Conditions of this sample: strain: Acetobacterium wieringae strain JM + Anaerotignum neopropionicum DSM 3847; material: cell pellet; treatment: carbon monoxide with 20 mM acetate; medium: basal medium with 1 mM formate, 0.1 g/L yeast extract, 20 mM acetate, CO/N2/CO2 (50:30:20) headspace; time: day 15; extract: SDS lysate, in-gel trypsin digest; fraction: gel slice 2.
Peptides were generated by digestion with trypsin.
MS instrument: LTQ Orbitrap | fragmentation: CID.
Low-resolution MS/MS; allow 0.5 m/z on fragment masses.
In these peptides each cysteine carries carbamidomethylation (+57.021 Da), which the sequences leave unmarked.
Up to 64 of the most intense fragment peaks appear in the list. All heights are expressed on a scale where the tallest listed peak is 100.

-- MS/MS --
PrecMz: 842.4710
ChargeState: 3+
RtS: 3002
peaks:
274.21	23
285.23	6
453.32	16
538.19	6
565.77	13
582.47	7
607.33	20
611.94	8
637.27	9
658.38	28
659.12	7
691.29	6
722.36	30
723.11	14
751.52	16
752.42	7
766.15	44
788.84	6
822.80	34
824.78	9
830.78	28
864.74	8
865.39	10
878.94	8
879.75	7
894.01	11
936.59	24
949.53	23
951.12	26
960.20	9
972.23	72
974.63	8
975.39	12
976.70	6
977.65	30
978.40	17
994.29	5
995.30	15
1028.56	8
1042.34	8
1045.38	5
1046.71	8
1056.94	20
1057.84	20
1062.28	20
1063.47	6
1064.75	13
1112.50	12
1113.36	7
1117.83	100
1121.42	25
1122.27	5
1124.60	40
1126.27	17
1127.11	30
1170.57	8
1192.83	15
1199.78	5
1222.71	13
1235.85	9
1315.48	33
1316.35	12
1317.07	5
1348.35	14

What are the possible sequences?
QGVQGIADLISKPGVINLDFADVR
ID confidence: probable, 90%

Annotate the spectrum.
274.21 (y2), 607.33 (y5), 722.36 (y6), 949.53 (y8), 658.38 (y12^2), 766.15 (y14^2), 822.80 (y15^2), 878.94 (y16^2), 936.59 (y17^2), 972.23 (y18^2), 1028.56 (y19^2), 1056.94 (y20^2), 1121.42 (y21^2), 1170.57 (y22^2), 285.23 (b3), 788.84 (b16^2), 960.20 (b19^2), 453.32 (b5-17), 637.27 (b7-17), 865.39 (b9-17), 977.65 (b10-18), 951.12 (b19-18^2), 1117.83 (b22-18^2), 894.01 (b18-17^2 or b18-18^2)

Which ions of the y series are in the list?
y2, y5, y6, y8, y12, y14, y15, y16, y17, y18, y19, y20, y21 and y22.

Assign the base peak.
Identity of m/z 1117.83: b22-18^2 - the first 22 residues (QGVQGIADLISKPGVINLDFAD), charge 2+ after loss of water.